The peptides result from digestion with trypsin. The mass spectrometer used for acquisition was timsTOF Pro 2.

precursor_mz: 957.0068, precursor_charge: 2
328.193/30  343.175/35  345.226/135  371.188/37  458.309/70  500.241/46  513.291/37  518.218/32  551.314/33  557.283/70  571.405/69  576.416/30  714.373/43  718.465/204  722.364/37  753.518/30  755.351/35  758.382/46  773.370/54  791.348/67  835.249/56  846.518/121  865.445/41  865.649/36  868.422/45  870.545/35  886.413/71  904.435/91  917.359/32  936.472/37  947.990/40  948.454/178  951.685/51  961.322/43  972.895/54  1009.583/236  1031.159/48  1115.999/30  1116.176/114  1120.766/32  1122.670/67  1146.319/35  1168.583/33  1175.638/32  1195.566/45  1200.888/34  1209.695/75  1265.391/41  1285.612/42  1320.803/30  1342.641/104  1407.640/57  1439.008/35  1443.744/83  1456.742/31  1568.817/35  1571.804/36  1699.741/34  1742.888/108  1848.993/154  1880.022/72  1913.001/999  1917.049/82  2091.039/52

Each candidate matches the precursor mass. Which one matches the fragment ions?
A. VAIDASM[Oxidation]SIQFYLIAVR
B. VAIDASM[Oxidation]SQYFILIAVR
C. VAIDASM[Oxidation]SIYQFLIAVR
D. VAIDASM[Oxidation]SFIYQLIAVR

Best fit: C

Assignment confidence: confident
Annotated peaks:
- y8+, 1009.58
- y6+, 718.47
- y3+, 345.23
- y7+, 846.52
- y15+, 1742.89
- b12+, 1342.64
- b9+, 904.44
- y12+, 1443.74
- y10+, 1209.70
- y4+, 458.31
- b6+, 557.28
- y9+, 1122.67
- b8+, 791.35
- b11+, 1195.57
- parent-H2O++, 947.99
- b14+, 1568.82
- y3-NH3+, 328.19